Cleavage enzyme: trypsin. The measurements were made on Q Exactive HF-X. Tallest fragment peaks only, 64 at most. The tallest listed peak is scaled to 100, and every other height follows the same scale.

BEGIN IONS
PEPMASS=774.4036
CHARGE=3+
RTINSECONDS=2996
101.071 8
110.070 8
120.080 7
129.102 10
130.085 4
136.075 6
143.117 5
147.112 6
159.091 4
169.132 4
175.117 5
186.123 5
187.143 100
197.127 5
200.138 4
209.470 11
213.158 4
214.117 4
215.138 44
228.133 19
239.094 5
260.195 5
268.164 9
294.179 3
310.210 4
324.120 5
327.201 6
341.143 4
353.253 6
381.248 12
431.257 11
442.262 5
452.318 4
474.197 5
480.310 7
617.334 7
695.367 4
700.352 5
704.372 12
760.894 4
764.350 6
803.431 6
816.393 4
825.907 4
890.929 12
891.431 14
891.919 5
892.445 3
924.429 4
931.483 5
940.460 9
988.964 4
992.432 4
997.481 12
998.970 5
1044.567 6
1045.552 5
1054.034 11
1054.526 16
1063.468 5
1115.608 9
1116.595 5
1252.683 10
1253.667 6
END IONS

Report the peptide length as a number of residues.
20 residues.

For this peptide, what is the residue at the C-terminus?
K (lysine).

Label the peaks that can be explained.
147.112 [y1 +K] | 260.195 [y2 +L] | 431.257 [y4 +GN] | 617.334 [y5 +W] | 704.372 [y6 +S] | 803.431 [y7 +V] | 931.483 [y8 +Q] | 1044.567 [y9 +L] | 1115.608 [y10 +A] | 1252.683 [y11 +H] | 695.367 [y12^2 +H] | 760.894 [y13^2 +M] | 890.929 [y15^2 +ME] | 940.460 [y16^2 +V] | 997.481 [y17^2 +N] | 1054.034 [y18^2 +I] | 215.138 [b2 +TI] | 442.262 [b4 +IN] | 129.102 [y1-H2O] | 130.085 [y1-NH3] | 816.393 [y14-H2O^2] | 988.964 [y17-NH3^2] | 197.127 [b2-H2O] | 310.210 [b3-H2O] | 187.143 [a2] | 186.123 [internal NV-CO] | 200.138 [internal IN-CO] | 214.117 [internal NV] | 228.133 [internal IN] | 327.201 [internal INV] | 474.197 [internal NVME] | 101.071 [imm Q] | 110.070 [imm H] | 159.091 [imm W] | 891.431 [y15^2+i] | 1054.526 [y18^2+i]

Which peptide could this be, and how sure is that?
TIINVMEMHHALQVSWGNLK 0.99

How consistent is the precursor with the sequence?
The expected m/z is 774.4013, making the error +3.0 ppm.